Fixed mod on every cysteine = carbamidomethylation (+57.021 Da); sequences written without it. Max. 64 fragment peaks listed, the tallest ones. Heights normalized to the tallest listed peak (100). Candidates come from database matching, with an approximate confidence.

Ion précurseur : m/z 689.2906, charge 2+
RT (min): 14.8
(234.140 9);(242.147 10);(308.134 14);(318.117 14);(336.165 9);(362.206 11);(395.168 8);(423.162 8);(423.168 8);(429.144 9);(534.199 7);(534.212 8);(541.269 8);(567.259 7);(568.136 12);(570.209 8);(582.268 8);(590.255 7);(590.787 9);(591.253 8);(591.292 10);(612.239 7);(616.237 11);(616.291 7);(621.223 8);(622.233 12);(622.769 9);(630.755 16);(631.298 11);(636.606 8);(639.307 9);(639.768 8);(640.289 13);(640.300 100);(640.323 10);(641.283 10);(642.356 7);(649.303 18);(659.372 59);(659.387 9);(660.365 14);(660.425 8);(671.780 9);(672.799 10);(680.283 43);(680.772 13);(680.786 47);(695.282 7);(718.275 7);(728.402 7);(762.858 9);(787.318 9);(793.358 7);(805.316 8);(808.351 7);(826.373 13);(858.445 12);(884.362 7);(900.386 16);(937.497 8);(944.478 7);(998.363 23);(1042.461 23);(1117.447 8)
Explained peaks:
y2: 234.14
y3: 362.21
y6: 659.37
y7: 826.37
y9: 1042.46
y10++: 590.26
b4: 423.16
b11++: 616.24
y6-NH3: 642.36
y7-H3PO4: 728.40
y7-H2O: 808.35
y9-H3PO4: 944.48
y10-H3PO4++: 541.27
b3-H2O: 318.12
b5-H2O: 534.20
b6-H3PO4: 621.22
b7-H3PO4: 718.28
b8-H3PO4: 805.32
b9-H2O: 998.36
a3: 308.13
a4: 395.17
precursor-H3PO4++: 640.30
precursor-H2O++: 680.28
precursor-NH3++: 680.77
precursor-H2O++ M+1: 680.79
Likeliest peptide: (pyro)-QSHSES(ph)PSLQSK
Est. probability: 0.99
Formula: C53H85N16O25P; Calculated mass: 1376.5609 Da; Explained intensity: 55%; Protein match: Serine/arginine repetitive matrix protein 2 (SRRM2, Q9UQ35); Residues: 1078-1089; Protein's organism: Homo sapiens; Order not shown by the fragments: Q1-S2, P7-L9

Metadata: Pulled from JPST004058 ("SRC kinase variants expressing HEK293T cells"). Sampled organism(s): Homo sapiens. Sample conditions: strain: HEK293T; material: cell lysate; extract: TiO2 phosphopeptide enrichment. Digestion: trypsin.